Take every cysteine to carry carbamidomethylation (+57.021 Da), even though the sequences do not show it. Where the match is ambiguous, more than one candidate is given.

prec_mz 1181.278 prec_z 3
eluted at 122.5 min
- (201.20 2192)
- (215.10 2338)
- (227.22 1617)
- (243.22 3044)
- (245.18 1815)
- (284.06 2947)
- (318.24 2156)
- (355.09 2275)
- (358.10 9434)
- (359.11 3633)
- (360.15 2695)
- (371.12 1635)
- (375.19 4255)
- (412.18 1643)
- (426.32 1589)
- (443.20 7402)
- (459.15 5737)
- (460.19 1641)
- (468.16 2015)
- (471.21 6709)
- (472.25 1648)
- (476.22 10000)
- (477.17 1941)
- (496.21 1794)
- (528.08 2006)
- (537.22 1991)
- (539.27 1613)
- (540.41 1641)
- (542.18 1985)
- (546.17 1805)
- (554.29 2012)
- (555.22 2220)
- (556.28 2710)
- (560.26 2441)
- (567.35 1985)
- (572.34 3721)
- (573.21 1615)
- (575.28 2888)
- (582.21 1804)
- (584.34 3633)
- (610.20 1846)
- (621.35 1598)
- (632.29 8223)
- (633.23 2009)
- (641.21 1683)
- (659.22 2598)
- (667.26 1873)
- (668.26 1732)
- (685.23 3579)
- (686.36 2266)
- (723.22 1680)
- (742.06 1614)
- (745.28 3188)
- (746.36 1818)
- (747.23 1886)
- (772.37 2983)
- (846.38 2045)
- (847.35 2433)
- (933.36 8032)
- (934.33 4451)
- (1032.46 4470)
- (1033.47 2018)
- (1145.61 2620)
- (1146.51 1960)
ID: LEDIITPM[Oxidation]DVSIIGCVVNGPGEALVSTLGVTGGNK (confidence 0.90)
Modifications: oxidation on M8; Molecular formula: C152H257N39O53S2; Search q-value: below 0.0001; Precursor neutral mass: 3540.812 Da; Stretches of unproven order: L1-D3, P7-A23, G33-K35
Labelled peaks:
a2: 215.10
b2 or y2-H2O: 243.22
y3: 318.24
b3: 358.10
y4: 375.19
y5-NH3: 459.15
y5-NH3 isotope: 460.19
b4: 471.21
b4 isotope: 472.25
y5: 476.22
y5 isotope: 477.17
a5: 556.28
y6: 575.28
b5: 584.34
y7: 632.29
y7 isotope: 633.23
b6: 685.23
y8: 745.28
y8 isotope: 746.36
y9: 846.38
y10: 933.36
y10 isotope: 934.33
y11: 1032.46
y11 isotope: 1033.47
y12: 1145.61
y12 isotope: 1146.51

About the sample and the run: Source organism: Salmonella phage SPN3US. Sample details: material: cells; medium: M9CA medium with glucose. The sample was digested using trypsin. Acquired on Orbitrap Fusion Lumos. Expect fragment mass errors of up to 0.5 m/z.